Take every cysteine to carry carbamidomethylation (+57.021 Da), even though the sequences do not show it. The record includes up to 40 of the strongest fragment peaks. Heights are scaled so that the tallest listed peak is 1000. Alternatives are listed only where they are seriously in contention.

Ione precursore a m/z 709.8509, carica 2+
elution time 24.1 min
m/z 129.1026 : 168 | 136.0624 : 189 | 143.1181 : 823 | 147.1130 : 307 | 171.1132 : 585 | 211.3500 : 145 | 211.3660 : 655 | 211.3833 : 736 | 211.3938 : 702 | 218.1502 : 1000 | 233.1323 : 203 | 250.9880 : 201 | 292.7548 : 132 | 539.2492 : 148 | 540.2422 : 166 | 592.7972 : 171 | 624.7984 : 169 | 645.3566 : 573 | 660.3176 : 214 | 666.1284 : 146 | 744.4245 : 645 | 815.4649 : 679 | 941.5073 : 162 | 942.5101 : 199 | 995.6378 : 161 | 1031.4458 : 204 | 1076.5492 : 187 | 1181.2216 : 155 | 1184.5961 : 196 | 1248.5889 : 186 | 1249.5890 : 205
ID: VAN(+0.98)GGGM(+15.99)AVQEAVAK
Confidence: 95%
Chemical formula: C58H99N17O22S | Theoretical neutral mass: 1417.6871 Da | Error: +0.1 ppm | Backbone bonds with an ion: 9 of 14 | Source protein: Long-chain-fatty-acid--CoA ligase (fadD3, Q0K6K9) | Position in protein: 332-346 | Taxon: Cupriavidus necator | Residues whose order the peaks leave open: N3-G4, G5-M7, Q10-E11, A12-V13
Peak identities:
y2: 218.1502
a2: 143.1181
y8: 815.4649
y7: 744.4245
b2: 171.1132
y6: 645.3566
y1: 147.1130
y14^2: 660.3176
y13 isotope: 1249.5890
b11: 1031.4458
y13-64: 1184.5961
y11: 1076.5492
y13: 1248.5889
y13-64^2: 592.7972
y13^2: 624.7984
y1-18: 129.1026
b7-64: 540.2422

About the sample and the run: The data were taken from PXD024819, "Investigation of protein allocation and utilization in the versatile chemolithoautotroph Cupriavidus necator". Derived from Cupriavidus necator H16. Peptides were produced with trypsin as the protease. For these measurements the instrument was Q Exactive HF and fragmentation was done by HCD.